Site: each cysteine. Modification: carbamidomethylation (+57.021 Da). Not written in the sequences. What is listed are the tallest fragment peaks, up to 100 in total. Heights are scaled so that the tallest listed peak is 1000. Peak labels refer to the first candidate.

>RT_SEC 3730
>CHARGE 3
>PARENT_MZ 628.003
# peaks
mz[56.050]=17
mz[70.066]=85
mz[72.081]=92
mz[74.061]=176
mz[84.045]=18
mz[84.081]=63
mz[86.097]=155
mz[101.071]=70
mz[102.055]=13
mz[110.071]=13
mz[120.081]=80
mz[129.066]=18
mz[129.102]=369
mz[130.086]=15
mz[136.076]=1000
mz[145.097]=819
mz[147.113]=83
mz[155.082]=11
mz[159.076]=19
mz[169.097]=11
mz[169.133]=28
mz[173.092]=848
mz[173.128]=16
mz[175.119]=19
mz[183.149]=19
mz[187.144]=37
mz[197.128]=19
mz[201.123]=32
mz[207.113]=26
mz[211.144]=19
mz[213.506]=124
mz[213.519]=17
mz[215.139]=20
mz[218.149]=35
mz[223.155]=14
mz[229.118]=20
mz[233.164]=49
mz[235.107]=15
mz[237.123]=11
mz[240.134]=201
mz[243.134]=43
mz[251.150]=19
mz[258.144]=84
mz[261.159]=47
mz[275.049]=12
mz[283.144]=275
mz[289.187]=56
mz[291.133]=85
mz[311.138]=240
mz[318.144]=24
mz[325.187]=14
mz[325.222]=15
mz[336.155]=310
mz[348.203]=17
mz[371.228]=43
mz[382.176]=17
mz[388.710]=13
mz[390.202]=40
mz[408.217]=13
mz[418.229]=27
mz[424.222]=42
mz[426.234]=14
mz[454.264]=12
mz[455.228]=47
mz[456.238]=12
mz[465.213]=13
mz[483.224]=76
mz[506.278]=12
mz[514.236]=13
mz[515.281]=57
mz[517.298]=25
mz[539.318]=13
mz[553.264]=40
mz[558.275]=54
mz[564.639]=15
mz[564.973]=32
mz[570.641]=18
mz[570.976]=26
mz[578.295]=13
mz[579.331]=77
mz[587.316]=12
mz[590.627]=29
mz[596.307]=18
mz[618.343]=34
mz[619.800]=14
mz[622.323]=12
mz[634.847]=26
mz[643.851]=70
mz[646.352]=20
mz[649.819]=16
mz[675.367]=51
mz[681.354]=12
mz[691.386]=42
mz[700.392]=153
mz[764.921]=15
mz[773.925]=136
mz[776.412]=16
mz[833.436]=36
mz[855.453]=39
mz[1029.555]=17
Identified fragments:
m/z 147.113: y1+
m/z 74.061: y1++
m/z 218.149: y2+
m/z 289.187: y3+
m/z 145.097: y3++
m/z 418.229: y4+
m/z 517.298: y5+
m/z 618.343: y6+
m/z 675.367: y7+
m/z 776.412: y8+
m/z 388.710: y8++
m/z 833.436: y9+
m/z 1029.555: y11+
m/z 515.281: y11++
m/z 579.331: y12++
m/z 643.851: y13++
m/z 700.392: y14++
m/z 773.925: y15++
m/z 855.453: y16++
m/z 570.641: y16+++
m/z 173.092: b2+
m/z 336.155: b3+
m/z 483.224: b4+
m/z 596.307: b5+
m/z 129.102: y1-H2O+
m/z 130.086: y1-NH3+
m/z 201.123: y2-NH3+
m/z 408.217: y9-H2O++
m/z 506.278: y11-H2O++
m/z 634.847: y13-H2O++
m/z 691.386: y14-H2O++
m/z 764.921: y15-H2O++
m/z 155.082: b2-H2O+
m/z 318.144: b3-H2O+
m/z 465.213: b4-H2O+
m/z 578.295: b5-H2O+
m/z 455.228: a4+
m/z 622.323: parent-NH3+++
m/z 159.076: int(GT)
m/z 169.133: int(PV-CO)
m/z 197.128: int(PV)
m/z 207.113: int(AY-CO)
m/z 215.139: int(IE-CO)
m/z 229.118: int(VE)
m/z 233.164: int(FI-CO)
m/z 235.107: int(AY)
m/z 240.134: int(EK-H2O)
m/z 243.134: int(IE)
m/z 258.144: int(EK)
m/z 261.159: int(FI)
m/z 283.144: int(YF-CO)
m/z 311.138: int(YF)
m/z 325.222: int(KPV)
m/z 371.228: int(IEK)
m/z 382.176: int(AYF)
m/z 390.202: int(FIE)
m/z 424.222: int(YFI)
m/z 454.264: int(EKPV)
m/z 553.264: int(YFIE)
m/z 70.066: Imm-P
m/z 72.081: Imm-V
m/z 84.045: Imm-E-H2O
m/z 84.081: Imm-K-NH3
m/z 86.097: Imm-L/I
m/z 102.055: Imm-E
m/z 120.081: Imm-F
m/z 136.076: Imm-Y
m/z 570.976: y16+++ iso1
Hits:
#1 TAYFIEKPVGTGTVEAAK, near certain
Formula: C86H136N20O27 | Monoisotopic mass: 1880.9884 Da | Bonds covered: 15 of 17 | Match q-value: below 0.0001 | Species: Cryptococcus neoformans | Order not shown by the fragments: T1-A2, P8-V9

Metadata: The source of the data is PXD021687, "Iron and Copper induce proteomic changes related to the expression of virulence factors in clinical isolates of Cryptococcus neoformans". The sample analysed here came from Cryptococcus neoformans VNI. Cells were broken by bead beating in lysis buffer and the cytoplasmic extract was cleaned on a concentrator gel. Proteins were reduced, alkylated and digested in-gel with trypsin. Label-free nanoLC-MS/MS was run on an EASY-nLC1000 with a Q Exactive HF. Recorded for this sample: strain: clinical isolate 2807 (VNI); material: cytoplasmic protein extract of yeast cells; medium: minimal medium. The digestion used trypsin. MS instrument: Q Exactive HF.